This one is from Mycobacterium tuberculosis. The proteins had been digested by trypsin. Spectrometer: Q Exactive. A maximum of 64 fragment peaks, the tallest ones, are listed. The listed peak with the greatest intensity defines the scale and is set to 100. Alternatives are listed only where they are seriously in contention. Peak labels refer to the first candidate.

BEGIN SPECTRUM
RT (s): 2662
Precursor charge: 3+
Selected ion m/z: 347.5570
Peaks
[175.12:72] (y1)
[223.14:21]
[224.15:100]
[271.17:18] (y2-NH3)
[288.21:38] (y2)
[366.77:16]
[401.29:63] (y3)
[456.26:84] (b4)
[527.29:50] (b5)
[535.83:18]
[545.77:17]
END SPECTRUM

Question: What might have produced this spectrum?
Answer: {"LRADAILLR": 0.99}

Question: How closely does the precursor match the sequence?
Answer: The theoretical value, m/z 347.5573, yields a relative error of -1.0 ppm.

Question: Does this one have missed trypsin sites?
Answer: Count: 1. Location: after R2.